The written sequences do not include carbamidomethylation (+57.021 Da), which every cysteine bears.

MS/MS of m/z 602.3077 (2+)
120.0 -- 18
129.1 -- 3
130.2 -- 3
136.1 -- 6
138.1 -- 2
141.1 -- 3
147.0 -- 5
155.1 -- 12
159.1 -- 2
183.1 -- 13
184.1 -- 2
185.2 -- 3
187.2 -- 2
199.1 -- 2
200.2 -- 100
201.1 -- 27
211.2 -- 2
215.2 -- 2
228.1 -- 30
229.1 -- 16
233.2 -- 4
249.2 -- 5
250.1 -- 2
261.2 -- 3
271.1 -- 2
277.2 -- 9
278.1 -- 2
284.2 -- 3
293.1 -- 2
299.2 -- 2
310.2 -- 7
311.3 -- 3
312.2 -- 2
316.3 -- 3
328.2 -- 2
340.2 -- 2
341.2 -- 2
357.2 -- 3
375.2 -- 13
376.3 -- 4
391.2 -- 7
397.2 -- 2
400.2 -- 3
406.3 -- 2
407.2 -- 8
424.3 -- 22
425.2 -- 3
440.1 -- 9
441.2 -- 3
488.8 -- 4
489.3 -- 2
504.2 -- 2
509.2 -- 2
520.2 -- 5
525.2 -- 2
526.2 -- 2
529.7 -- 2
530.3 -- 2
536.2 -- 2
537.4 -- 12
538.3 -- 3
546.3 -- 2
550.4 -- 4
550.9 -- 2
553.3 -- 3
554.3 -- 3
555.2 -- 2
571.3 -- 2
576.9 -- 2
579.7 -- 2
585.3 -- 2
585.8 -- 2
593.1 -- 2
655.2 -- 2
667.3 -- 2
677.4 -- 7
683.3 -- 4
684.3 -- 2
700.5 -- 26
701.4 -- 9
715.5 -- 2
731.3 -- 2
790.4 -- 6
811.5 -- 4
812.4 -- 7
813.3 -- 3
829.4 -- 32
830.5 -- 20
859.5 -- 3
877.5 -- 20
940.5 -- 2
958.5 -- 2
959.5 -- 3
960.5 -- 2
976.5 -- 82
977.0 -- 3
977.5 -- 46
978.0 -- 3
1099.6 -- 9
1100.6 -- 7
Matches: {"NLFEYINYK": 0.99}
Chemical formula: C58H82N12O16 | Precursor error: +3.0 ppm | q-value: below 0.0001 | Protein: NADPH-dependent FMN reductase (Nmar_1737, A9A2V6) | Taxon: Nitrosopumilus maritimus | Order not shown by the fragments: N1-L2
What each peak is: {"147.0": "y1 +K", "310.2": "y2 +Y", "424.3": "y3 +N", "537.4": "y4 +I", "700.5": "y5 +Y", "829.4": "y6 +E", "976.5": "y7 +F", "488.8": "y7++", "228.1": "b2 +NL", "375.2": "b3 +F", "504.2": "b4 +E", "667.3": "b5 +Y", "407.2": "y3-NH3", "811.5": "y6-H2O", "812.4": "y6-NH3", "959.5": "y7-NH3", "357.2": "b3-H2O", "877.5": "b7-NH3", "200.2": "a2", "120.0": "Imm-F", "136.1": "Imm-Y", "376.3": "b3 13C", "425.2": "y3 13C", "538.3": "y4 13C", "701.4": "y5 13C", "813.3": "y6-NH3 13C", "830.5": "y6 13C", "960.5": "y7-NH3 13C"}

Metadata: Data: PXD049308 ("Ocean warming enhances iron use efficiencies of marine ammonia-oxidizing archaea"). Sample: Nitrosopumilus maritimus SCM1. Sample conditions: strain: SCM1; material: whole cells; medium: trace metal clean medium with 1 mM ammonia. Protease: trypsin. Instrument for these spectra: Orbitrap Fusion. Fragment masses are of low resolution, good to about 0.5 m/z.